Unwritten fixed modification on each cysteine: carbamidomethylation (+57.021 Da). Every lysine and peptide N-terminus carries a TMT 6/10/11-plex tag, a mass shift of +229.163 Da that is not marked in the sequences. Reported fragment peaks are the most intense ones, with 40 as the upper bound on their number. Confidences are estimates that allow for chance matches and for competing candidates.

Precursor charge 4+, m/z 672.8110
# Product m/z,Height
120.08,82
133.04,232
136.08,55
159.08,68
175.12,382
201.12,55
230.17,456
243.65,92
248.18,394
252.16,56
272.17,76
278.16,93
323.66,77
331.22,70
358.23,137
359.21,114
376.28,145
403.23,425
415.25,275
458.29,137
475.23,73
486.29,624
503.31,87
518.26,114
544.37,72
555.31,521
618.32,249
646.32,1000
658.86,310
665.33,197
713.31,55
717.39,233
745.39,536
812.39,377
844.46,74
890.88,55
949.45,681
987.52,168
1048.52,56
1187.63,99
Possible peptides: {"QGACVVTGSEDM(ox)CVHFFDVER": 0.90}
Chemical formula: C110[13C]4H175N30[15N]O38S3
Calculated monoisotopic mass: 2687.1981 Da
Intensity explained: 72%
What each peak is:
Imm-F: 120.08
Imm-C(cam): 133.04
int TG: 159.08
y1: 175.12
int VT: 201.12
intact tag: 230.17
b1: 358.23
y3: 403.23
b2: 415.25
a3: 458.29
y7^2: 475.23
b3: 486.29
y4: 518.26
a4: 618.32
b4: 646.32
y5: 665.33
a5: 717.39
b5: 745.39
y6: 812.39
b6: 844.46
y7: 949.45
y8: 1048.52

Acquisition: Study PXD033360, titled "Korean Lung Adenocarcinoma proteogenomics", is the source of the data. The sample was obtained from Homo sapiens. Sample details: material: lung tissue; clinical group: never-smoker lung adenocarcinoma without EGFR or ALK alteration; extract: tryptic peptides, high-pH reversed-phase fraction, global proteome; fraction: 1. Protease for the digest: trypsin. Precursors were fragmented using HCD; instrument: Q Exactive.